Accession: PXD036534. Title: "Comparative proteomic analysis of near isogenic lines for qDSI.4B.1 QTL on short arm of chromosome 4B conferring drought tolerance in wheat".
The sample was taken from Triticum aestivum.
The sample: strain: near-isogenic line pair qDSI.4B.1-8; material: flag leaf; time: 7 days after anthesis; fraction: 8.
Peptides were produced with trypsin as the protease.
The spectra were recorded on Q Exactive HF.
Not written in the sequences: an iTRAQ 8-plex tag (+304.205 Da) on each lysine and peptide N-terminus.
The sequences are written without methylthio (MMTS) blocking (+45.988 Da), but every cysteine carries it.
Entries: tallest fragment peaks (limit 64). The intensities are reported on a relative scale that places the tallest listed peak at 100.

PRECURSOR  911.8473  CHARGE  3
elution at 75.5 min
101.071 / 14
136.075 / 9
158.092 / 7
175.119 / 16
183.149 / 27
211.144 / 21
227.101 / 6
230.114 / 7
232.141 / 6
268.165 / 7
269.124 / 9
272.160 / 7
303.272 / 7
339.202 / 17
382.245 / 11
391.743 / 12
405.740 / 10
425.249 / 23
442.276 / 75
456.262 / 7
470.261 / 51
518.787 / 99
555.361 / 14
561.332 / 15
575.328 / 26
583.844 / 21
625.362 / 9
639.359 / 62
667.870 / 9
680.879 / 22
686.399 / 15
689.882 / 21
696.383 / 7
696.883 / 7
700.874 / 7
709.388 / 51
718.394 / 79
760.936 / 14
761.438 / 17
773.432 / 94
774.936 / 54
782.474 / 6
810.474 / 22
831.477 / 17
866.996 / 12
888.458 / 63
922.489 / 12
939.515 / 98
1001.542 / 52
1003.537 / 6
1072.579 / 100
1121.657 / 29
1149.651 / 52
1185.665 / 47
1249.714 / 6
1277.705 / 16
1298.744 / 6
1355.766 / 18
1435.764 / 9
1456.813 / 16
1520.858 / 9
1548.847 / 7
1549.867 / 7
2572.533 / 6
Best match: RSVYEPLQTGLIAIDSMIPIGR (0.99)
Molecular formula: C115[13C]7H205N32[15N]O35S | Error: -0.0 ppm | Explained intensity: 88% | Bond coverage: 17 of 21 | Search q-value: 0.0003 | Observed mass: 2732.520 Da
Peaks accounted for: 175.119: y1; 232.141: y2; 442.276: y4; 555.361: y5; 686.399: y6; 773.432: y7; 888.458: y8; 1001.542: y9; 1072.579: y10; 1185.665: y11; 1298.744: y12; 1355.766: y13; 1456.813: y14; 810.474: b4; 405.740: b4++; 939.515: b5; 470.261: b5++; 518.787: b6++; 1149.651: b7; 575.328: b7++; 1277.705: b8; 639.359: b8++; 689.882: b9++; 718.394: b10++; 774.936: b11++; 831.477: b12++; 866.996: b13++; 158.092: y1-NH3; 425.249: y4-NH3; 922.489: b5-NH3; 680.879: b9-H2O++; 709.388: b10-H2O++; 782.474: a4; 1121.657: a7; 1249.714: a8; 183.149: PL-CO internal; 211.144: PL internal; 227.101: EP internal; 230.114: QT internal; 268.165: PIG internal; 272.160: TGL internal; 339.202: PLQ internal; 101.071: immonium Q; 136.075: immonium Y